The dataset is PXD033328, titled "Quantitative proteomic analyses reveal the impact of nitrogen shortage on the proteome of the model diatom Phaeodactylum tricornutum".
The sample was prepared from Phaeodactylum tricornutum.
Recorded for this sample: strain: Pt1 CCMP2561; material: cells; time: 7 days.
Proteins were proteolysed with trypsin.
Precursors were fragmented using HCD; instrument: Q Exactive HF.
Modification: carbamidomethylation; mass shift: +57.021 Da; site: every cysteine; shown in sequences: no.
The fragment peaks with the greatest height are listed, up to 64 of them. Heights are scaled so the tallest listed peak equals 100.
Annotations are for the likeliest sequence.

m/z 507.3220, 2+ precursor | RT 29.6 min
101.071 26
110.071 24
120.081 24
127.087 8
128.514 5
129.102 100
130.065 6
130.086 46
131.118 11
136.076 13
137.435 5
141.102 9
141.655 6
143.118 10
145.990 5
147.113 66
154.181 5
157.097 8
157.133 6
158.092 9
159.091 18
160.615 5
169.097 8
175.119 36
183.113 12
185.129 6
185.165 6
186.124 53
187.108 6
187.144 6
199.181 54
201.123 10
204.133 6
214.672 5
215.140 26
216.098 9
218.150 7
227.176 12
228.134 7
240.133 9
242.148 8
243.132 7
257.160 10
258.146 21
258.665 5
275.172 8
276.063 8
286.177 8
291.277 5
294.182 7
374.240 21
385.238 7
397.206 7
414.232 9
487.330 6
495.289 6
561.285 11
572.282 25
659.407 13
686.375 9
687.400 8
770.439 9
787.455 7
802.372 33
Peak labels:
147.113	y1 +K
275.172	y2 +Q
374.240	y3 +V
487.330	y4 +L
659.407	y6 +TA
787.455	y7 +Q
227.176	b2 +IL
129.102	y1-H2O
130.086	y1-NH3
257.160	y2-H2O
258.146	y2-NH3
770.439	y7-NH3
385.238	y7-H2O^2
199.181	a2
286.177	int TAL
414.232	int LQTA
101.071	imm(Q)
ID: ILQTALVQK
Match confidence: 99%
Chemical formula: C46H84N12O13
Matched intensity: 44%
Cleavages seen: 6 of 8
Protein match: fumarate hydratase (Fum, B7G0H8)
Position in protein: 158-166
Order not shown by the fragments: T4-A5